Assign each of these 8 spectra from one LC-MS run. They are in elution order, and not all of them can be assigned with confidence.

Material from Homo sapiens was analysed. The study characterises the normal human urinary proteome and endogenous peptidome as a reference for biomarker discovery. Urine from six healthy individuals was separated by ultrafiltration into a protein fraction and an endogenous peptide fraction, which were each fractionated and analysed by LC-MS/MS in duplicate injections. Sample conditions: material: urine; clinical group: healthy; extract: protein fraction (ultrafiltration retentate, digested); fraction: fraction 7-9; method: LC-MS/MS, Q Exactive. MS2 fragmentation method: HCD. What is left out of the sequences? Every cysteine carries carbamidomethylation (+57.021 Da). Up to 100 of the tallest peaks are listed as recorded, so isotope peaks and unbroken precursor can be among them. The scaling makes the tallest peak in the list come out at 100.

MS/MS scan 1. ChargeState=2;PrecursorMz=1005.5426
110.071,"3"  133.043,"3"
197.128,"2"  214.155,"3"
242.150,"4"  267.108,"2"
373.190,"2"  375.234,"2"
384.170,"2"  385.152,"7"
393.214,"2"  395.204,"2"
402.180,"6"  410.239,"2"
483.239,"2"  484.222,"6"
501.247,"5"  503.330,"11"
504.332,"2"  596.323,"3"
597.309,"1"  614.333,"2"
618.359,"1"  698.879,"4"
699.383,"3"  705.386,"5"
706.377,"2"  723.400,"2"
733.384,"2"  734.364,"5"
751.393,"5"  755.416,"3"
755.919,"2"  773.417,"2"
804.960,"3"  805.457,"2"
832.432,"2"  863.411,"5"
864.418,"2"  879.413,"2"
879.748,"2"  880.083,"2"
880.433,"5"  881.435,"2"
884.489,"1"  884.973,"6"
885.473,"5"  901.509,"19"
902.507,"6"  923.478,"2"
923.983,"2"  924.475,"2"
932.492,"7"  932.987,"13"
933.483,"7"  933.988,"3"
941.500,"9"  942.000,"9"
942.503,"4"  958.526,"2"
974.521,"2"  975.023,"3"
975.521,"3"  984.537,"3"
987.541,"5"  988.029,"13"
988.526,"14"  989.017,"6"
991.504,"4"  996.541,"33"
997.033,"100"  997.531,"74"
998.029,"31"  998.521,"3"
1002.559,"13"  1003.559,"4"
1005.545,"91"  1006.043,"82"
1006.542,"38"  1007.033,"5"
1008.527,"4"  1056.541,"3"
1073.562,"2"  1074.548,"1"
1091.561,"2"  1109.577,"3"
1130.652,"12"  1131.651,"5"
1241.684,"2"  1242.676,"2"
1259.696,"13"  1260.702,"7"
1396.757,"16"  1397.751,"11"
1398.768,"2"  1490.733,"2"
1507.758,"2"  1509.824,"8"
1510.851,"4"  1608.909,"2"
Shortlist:
1. QLCVLHEKTPVSDRVTK 0.99
Bonds covered: 13 of 16
Taxon: Homo sapiens
Marked peaks:
997.03: p-NH3++
1005.55: p++
1006.04: p++ M+1
997.53: p-NH3++ M+1
1006.54: p++ M+2
996.54: p-H2O++
998.03: p-NH3++ M+2
901.51: y(8)
1396.76: y(12)
1259.70: y(11)
932.99: b(16)++ M+1
1002.56: y(9)
1130.65: y(10)
503.33: y(4)
1397.75: y(12) M+1
1509.82: y(13)
933.48: b(16)++ M+2
1260.70: y(11) M+1
932.49: b(16)++
385.15: b(3)-NH3
884.97: y(15)++
902.51: y(8) M+1
402.18: b(3)
484.22: b(4)-NH3
501.25: b(4)
880.43: b(7)
1131.65: y(10) M+1
863.41: b(7)-NH3
885.47: y(15)++ M+1
705.39: y(6)
751.39: b(6)
734.36: b(6)-NH3
242.15: b(2)
698.88: y(12)++
1003.56: y(9) M+1
991.50: b(8)-NH3
1008.53: b(8)
699.38: y(12)++ M+1
133.04: immonium C(cam)
596.32: b(5)-H2O
214.16: a(2)
755.42: y(13)++
110.07: immonium H
933.99: b(16)++ M+3
1109.58: b(9)
804.96: y(14)++
483.24: b(4)-H2O
923.98: b(16)-NH3++
614.33: b(5)
1490.73: b(13)-NH3
373.19: int. LCV
805.46: y(14)++ M+1
755.92: y(13)++ M+1
1507.76: b(13)
923.48: b(16)-H2O++
267.11: int. HE
504.33: y(4) M+1
197.13: int. PV
723.40: a(6)
384.17: b(3)-H2O
1608.91: y(14)
733.38: b(6)-H2O
832.43: b(14)++
395.20: int. HEK
881.44: b(7) M+1
1242.68: y(11)-NH3
1241.68: y(11)-H2O
864.42: b(7)-NH3 M+1
1091.56: b(9)-H2O
618.36: y(5)
597.31: b(5)-NH3
884.49: y(8)-NH3

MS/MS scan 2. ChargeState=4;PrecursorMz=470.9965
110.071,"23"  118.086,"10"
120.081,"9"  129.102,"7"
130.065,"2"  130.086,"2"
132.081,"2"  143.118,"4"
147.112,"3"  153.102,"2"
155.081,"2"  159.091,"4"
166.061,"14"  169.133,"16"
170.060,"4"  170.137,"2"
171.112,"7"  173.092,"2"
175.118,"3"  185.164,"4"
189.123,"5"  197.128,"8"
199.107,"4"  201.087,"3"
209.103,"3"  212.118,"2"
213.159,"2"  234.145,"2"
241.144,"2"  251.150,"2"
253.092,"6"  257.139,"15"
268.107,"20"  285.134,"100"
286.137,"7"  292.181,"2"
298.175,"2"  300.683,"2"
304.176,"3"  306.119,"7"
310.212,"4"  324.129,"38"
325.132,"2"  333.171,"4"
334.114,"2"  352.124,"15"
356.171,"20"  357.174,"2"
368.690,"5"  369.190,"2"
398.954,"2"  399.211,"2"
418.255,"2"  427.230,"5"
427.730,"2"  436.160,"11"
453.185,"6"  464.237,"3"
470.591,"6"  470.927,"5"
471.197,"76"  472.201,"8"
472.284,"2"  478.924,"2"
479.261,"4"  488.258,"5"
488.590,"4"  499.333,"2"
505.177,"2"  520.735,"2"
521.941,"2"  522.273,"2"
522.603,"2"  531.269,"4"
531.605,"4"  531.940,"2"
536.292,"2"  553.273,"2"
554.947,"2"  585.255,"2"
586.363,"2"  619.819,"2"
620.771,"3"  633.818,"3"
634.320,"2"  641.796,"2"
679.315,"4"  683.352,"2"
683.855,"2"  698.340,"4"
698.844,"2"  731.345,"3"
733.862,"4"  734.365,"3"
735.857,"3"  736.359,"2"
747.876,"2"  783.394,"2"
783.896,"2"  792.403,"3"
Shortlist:
1. TPVLLHDHDERLHEAV 0.90
Bonds covered: 9 of 15
Taxon: Homo sapiens
Marked peaks:
110.07: immonium H
118.09: y(1)
171.11: a(2)
189.12: y(2)
427.23: y(7)++
679.32: y(11)++
199.11: b(2)
735.86: y(12)++
792.40: y(13)++
522.27: b(13)+++ M+1
736.36: y(12)++ M+1
427.73: y(7)++ M+1
521.94: b(13)+++
553.27: y(9)++
783.90: y(13)-H2O++ M+1
783.39: y(13)-H2O++
298.18: b(3)
522.60: b(13)+++ M+2

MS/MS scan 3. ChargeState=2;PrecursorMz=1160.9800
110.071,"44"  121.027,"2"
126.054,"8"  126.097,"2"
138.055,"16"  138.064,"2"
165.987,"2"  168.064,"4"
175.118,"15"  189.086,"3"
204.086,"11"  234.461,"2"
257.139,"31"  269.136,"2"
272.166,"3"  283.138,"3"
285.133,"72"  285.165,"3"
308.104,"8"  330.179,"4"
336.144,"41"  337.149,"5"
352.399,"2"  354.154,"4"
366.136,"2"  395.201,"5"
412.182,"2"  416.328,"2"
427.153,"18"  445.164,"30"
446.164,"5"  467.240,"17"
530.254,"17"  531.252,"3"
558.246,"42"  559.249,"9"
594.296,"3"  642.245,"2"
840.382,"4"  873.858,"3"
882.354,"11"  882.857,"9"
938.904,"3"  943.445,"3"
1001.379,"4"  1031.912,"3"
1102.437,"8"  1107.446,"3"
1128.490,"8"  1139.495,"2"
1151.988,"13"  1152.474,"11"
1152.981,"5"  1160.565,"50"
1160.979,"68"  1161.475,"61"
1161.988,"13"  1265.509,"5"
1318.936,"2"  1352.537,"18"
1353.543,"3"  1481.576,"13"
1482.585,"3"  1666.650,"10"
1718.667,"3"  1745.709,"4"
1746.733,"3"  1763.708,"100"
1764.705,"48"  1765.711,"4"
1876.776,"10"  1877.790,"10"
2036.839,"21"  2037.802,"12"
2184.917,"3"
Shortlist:
1. HFCLPGQESYTCSCAQGYR 0.99
Bonds covered: 12 of 18
Taxon: Homo sapiens
Marked peaks:
1763.71: y(15)
285.13: b(2)
1160.98: p++
1161.48: p++ M+1
1764.71: y(15) M+1
110.07: immonium H
558.25: b(4)
257.14: a(2)
445.16: b(3)
2036.84: y(17)
427.15: b(3)-H2O
1352.54: y(11)
530.25: a(4)
175.12: y(1)
1481.58: y(12)
1151.99: p-H2O++
882.35: y(15)++
1152.47: p-NH3++
1877.79: y(16) M+1
1876.78: y(16)
1666.65: y(14)
559.25: b(4) M+1
882.86: y(15)++ M+1
308.10: int. FC
1102.44: y(9)
1152.98: p-NH3++ M+1
1265.51: y(10)
446.16: b(3) M+1
395.20: y(3)
1001.38: y(8)
840.38: b(7)
1765.71: y(15) M+2
1745.71: y(15)-H2O
283.14: int. PGQ
1482.59: y(12) M+1
938.90: y(16)++
594.30: y(5)
1353.54: y(11) M+1
412.18: int. PGQE

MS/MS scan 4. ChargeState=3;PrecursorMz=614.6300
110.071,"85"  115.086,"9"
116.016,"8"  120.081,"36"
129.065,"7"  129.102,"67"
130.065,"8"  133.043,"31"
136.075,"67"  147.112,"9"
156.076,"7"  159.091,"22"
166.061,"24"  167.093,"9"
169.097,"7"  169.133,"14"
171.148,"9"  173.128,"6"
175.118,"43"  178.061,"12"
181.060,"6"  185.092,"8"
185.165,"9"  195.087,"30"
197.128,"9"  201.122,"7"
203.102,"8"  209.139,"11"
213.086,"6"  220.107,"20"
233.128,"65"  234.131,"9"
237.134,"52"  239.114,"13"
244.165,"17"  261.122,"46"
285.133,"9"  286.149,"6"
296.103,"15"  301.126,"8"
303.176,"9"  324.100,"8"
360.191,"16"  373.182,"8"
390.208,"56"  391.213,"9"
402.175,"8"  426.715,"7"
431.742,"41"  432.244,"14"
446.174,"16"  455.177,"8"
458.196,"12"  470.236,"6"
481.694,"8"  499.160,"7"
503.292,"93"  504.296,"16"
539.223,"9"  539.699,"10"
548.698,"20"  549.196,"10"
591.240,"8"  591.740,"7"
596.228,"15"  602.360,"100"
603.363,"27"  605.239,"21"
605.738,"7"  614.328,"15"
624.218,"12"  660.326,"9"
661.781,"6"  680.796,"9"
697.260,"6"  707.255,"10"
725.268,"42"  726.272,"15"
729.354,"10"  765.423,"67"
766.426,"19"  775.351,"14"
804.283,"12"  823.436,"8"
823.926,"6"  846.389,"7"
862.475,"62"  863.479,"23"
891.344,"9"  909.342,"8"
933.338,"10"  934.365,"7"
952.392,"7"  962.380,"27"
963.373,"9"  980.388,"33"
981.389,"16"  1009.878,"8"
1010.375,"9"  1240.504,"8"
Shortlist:
1. CYYHTPSAPYVLSQR 0.90
Bonds covered: 11 of 14
Taxon: Homo sapiens
Marked peaks:
602.36: y(5)
503.29: y(4)
110.07: immonium H
136.08: immonium Y
765.42: y(6)
233.13: int. PY-CO
862.48: y(7)
390.21: y(3)
261.12: int. PY
175.12: y(1)
725.27: b(5)
431.74: y(7)++
980.39: b(8)
133.04: a(1)
603.36: y(5) M+1
962.38: b(8)-H2O
863.48: y(7) M+1
766.43: y(6) M+1
360.19: int. PYV
504.30: y(4) M+1
981.39: b(8) M+1
446.17: b(7)-H2O++
296.10: a(2)
726.27: b(5) M+1
596.23: a(4)
432.24: y(7)++ M+1
239.11: int. HT
624.22: b(4)
707.26: b(5)-H2O
234.13: int. PY-CO M+1
303.18: y(2)
891.34: b(7)-H2O
391.21: y(3) M+1
539.22: b(9)++
301.13: int. YH
1240.50: b(10)
373.18: y(3)-NH3
481.69: b(8)-H2O++
324.10: b(2)
185.09: int. PS
402.18: int. YHT
455.18: b(7)++
201.12: int. LS
169.10: int. AP
952.39: a(8)
286.15: y(2)-NH3
173.13: int. LS-CO

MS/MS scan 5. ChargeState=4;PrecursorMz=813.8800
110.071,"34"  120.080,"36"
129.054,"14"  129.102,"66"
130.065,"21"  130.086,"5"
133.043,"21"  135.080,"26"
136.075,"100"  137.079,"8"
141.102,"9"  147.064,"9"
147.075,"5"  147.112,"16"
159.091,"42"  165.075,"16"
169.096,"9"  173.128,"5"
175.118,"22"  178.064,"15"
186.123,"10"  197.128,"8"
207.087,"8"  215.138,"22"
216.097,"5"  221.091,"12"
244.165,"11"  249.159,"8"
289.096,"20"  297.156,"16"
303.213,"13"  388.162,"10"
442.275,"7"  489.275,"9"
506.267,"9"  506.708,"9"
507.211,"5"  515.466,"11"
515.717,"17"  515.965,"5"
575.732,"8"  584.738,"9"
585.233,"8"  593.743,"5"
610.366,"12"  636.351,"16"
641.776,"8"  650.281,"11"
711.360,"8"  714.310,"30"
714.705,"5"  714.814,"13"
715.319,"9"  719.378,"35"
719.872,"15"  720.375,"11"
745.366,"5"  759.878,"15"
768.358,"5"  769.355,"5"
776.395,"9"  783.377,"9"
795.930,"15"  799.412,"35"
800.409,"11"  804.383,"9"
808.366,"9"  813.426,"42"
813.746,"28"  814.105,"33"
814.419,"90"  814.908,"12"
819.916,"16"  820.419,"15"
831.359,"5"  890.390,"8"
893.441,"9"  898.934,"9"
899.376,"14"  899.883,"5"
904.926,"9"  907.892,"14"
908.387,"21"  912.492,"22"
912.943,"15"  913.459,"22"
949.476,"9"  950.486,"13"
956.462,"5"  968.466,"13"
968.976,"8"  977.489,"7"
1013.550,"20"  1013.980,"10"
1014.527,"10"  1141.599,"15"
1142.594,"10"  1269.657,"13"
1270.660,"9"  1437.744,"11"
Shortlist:
1. CQVKDHEDSSLQWSNPAQQTLYFGEKR picked at isotope +1 0.55
2. CQVKDHEDSSLQ(+0.98)WSNPAQQTLYFGEKR 0.20
3. CQVKDHEDSSLQWSN(+0.98)PAQQTLYFGEKR 0.15
Taxon: Homo sapiens
Marked peaks (first sequence):
136.08: immonium Y
159.09: immonium W
120.08: immonium F
719.38: y(12)++
799.41: y(6)
110.07: immonium H
714.31: b(12)++
912.49: y(7)
215.14: int. TL
175.12: y(1)
133.04: a(1)
908.39: b(15)++ M+1
289.10: b(2)
1013.55: y(8)
636.35: y(5)
819.92: y(14)++
297.16: int. PAQ
912.94: y(15)++
820.42: y(14)++ M+1
1141.60: y(9)
907.89: b(15)++
899.38: b(15)-NH3++
303.21: y(2)
1269.66: y(10)
968.47: y(16)-NH3++
714.81: b(12)++ M+1
1437.74: y(12)
800.41: y(6) M+1
650.28: b(11)++
1142.59: y(9) M+1
388.16: b(3)
506.71: b(8)++
584.74: b(10)-H2O++
141.10: int. PA-CO
776.40: y(13)++
715.32: b(12)++ M+2
169.10: int. PA
1270.66: y(10) M+1
489.28: y(4)
137.08: immonium Y M+1
641.78: b(11)-NH3++
197.13: int. TL-H2O
968.98: y(16)-NH3++ M+1
768.36: b(6)
507.21: b(8)++ M+1
769.36: b(6) M+1
899.88: b(15)-NH3++ M+1
593.74: b(10)++

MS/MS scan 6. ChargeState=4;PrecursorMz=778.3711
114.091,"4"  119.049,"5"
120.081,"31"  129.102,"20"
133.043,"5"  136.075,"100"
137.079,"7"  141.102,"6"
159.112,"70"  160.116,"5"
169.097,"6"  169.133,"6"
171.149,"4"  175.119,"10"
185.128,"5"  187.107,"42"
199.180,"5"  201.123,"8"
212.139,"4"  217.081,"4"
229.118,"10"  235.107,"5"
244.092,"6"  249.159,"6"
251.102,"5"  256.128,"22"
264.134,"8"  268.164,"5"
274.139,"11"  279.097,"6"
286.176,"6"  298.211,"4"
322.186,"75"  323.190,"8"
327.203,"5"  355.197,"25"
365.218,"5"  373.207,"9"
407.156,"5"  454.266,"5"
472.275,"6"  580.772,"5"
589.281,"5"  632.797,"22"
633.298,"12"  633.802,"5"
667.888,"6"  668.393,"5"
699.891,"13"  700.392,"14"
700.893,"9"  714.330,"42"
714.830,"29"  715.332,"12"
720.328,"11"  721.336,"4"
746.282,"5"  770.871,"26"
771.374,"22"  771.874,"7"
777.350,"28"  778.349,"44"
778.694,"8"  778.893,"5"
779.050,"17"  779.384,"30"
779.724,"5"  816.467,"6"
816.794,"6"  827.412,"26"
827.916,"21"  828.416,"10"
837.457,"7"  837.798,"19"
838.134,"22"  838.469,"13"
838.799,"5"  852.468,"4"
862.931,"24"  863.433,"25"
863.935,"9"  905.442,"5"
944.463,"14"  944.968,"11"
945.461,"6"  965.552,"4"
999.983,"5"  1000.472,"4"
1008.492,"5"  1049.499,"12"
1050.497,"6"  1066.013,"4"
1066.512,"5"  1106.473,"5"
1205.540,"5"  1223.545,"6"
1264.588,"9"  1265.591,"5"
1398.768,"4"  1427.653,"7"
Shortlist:
1. SVSVVETDYDQYALLYSQGSKGPGEDFR 0.99
Bonds covered: 18 of 27
Taxon: Homo sapiens
Marked peaks:
136.08: immonium Y
322.19: y(2)
159.11: a(2)
187.11: b(2)
714.33: y(13)++
120.08: immonium F
714.83: y(13)++ M+1
770.87: y(14)++
827.41: y(15)++
355.20: b(4)-H2O
863.43: y(16)++ M+1
862.93: y(16)++
771.37: y(14)++ M+1
632.80: y(12)++
256.13: b(3)-H2O
827.92: y(15)++ M+1
944.46: y(17)++
1049.50: y(10)
633.30: y(12)++ M+1
715.33: y(13)++ M+2
274.14: b(3)
944.97: y(17)++ M+1
720.33: y(6)
175.12: y(1)
229.12: int. VE
828.42: y(15)++ M+2
373.21: b(4)
863.94: y(16)++ M+2
1264.59: y(12)
323.19: y(2) M+1
201.12: int. VE-CO
771.87: y(14)++ M+2
137.08: immonium Y M+1
1427.65: y(13)
472.28: b(5)
945.46: y(17)++ M+2
279.10: int. DY
1050.50: y(10) M+1
1223.55: b(11)
286.18: int. VSV
244.09: int. DQ
169.10: b(2)-H2O
454.27: b(5)-H2O
185.13: int. AL
1066.51: y(19)++ M+1
633.80: y(12)++ M+2
1265.59: y(12) M+1
580.77: y(11)-NH3++
407.16: int. YDQ
268.16: int. VSV-H2O
160.12: a(2) M+1
251.10: int. YS
235.11: int. YA
589.28: y(11)++
999.98: y(18)-NH3++
1008.49: y(18)++
905.44: y(8)
298.21: int. ALL
1066.01: y(19)++
217.08: int. TD
721.34: y(6) M+1

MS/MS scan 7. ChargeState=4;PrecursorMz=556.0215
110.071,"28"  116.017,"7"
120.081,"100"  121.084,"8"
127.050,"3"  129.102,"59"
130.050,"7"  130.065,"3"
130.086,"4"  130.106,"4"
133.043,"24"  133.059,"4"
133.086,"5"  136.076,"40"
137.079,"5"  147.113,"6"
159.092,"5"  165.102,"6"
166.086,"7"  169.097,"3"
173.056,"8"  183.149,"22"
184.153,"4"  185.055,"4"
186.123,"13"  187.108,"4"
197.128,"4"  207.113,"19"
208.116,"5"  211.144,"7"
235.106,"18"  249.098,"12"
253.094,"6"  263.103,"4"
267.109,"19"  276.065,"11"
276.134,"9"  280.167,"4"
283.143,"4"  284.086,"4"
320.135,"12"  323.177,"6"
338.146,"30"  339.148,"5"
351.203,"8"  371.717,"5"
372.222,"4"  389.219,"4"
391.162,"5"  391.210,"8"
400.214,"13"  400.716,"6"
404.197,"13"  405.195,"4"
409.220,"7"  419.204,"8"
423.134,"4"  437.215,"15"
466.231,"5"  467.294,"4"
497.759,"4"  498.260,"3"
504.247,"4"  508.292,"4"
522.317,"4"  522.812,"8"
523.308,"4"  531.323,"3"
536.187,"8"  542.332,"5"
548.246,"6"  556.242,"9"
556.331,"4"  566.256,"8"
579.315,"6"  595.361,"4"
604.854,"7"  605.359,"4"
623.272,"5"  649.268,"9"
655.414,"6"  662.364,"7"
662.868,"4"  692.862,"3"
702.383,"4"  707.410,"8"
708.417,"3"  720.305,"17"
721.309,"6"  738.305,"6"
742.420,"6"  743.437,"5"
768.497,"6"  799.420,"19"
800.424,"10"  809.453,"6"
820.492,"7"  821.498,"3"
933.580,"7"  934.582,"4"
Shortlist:
1. EHAVEGDCDFQLLKLDGKF 0.99
Bonds covered: 16 of 18
Taxon: Homo sapiens
Marked peaks:
120.08: immonium F
338.15: b(3)
110.07: immonium H
133.04: immonium C(cam)
267.11: b(2)
720.31: b(7)-H2O
437.22: b(4)
249.10: b(2)-H2O
320.14: b(3)-H2O
566.26: b(5)
419.20: b(4)-H2O
707.41: y(6)
522.81: y(9)-NH3++
121.08: immonium F M+1
351.20: y(3)
933.58: y(8)
820.49: y(7)
604.85: y(10)++
662.36: y(11)++
409.22: a(4)
166.09: y(1)
738.31: b(7)
579.32: y(5)
721.31: b(7)-H2O M+1
391.16: int. DFQ
623.27: b(6)
339.15: b(3) M+1
466.23: y(4)
662.87: y(11)++ M+1
934.58: y(8) M+1
522.32: y(9)-H2O++
423.13: int. CDF
504.25: int. DFQL
467.29: y(8)++
605.36: y(10)++ M+1
389.22: int. FQL
531.32: y(9)++
708.42: y(6) M+1
821.50: y(7) M+1

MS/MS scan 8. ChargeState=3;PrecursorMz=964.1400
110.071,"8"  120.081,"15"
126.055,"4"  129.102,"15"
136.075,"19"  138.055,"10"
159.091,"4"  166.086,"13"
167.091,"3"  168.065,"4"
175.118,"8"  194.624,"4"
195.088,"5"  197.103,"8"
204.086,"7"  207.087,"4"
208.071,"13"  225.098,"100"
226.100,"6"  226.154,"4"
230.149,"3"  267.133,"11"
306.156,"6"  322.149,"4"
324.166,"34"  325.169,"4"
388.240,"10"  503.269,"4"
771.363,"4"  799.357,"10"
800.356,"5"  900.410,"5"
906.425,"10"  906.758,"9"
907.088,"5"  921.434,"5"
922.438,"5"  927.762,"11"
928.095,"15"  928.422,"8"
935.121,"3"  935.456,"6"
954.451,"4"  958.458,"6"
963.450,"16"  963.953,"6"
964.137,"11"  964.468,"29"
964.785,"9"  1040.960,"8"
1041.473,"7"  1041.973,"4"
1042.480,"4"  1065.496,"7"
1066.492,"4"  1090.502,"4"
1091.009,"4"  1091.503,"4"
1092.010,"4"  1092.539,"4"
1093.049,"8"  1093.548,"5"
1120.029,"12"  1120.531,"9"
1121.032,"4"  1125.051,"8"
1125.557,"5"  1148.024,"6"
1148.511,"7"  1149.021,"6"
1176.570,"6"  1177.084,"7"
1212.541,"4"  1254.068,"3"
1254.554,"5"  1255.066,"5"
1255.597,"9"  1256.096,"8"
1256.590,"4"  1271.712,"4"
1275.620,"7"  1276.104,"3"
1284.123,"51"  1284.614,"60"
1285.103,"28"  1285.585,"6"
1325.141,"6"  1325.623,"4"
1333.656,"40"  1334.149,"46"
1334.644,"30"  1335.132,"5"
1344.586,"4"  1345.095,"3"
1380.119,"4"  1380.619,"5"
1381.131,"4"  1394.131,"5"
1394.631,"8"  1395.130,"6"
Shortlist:
1. SHVGGTLGQFYQEVLWGSPAASDDGRR 0.90
Bonds covered: 10 of 26
Taxon: Homo sapiens
Marked peaks:
225.10: b(2)
1284.61: y(24)++ M+1
1284.12: y(24)++
1334.15: y(25)++ M+1
1333.66: y(25)++
324.17: b(3)
1334.64: y(25)++ M+2
964.47: p+++ M+1
136.08: immonium Y
120.08: immonium F
1120.03: y(20)++
964.14: p+++
388.24: y(3)
1255.60: y(23)++
1120.53: y(20)++ M+1
1256.10: y(23)++ M+1
197.10: a(2)
110.07: immonium H
175.12: y(1)
1275.62: b(12)
958.46: p-NH3+++
1176.57: y(21)++
935.46: y(26)+++ M+1
226.10: b(2) M+1
306.16: b(3)-H2O
1256.59: y(23)++ M+2
194.62: y(3)++
503.27: y(4)
159.09: immonium W
325.17: b(3) M+1
207.09: b(2)-H2O
1121.03: y(20)++ M+2
935.12: y(26)+++